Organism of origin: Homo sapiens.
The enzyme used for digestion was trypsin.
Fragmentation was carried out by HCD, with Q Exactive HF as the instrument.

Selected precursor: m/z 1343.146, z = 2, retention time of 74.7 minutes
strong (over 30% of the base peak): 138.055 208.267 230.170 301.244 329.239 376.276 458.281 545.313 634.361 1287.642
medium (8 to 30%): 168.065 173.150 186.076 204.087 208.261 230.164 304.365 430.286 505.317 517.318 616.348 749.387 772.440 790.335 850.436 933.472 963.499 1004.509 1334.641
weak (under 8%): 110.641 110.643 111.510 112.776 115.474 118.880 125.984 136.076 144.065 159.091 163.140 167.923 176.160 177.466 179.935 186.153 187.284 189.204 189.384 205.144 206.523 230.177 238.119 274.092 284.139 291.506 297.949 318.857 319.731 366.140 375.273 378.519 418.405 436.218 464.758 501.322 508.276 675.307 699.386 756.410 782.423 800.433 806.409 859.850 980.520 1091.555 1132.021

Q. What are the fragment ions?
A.
230.170,tag ion
458.281,b2+
1287.642,y9-CH4SO+
634.361,y3+
329.239,b1+
545.313,b3+
301.244,a1+
376.276,y1+
505.317,y2+
1334.641,b10+
430.286,a2+
517.318,a3+
749.387,y4+
1004.509,y7-CH4SO+
933.472,y6-CH4SO+
963.499,b7+
772.440,a6+
850.436,y5+
616.348,y3-H2O+
699.386,b5+
284.139,int(PW)
1091.555,b8+
782.423,b6-H2O+
800.433,b6+
136.076,imm(Y)
675.307,int(PGTYQQ)
159.091,imm(W)

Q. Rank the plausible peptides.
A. [+229.1629]-VESPGTYQQDPWAM[+15.9949]TDEEK[+229.1629] [secure]

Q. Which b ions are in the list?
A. b1, b2, b3, b5, b6, b7, b8 and b10.

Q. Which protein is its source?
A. AH receptor-interacting protein (AIP, O00170), residues 157 to 175.

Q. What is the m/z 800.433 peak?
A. At m/z 800.433 the ion is b6+, which denotes the first 6 residues (VESPGT), charge 1+.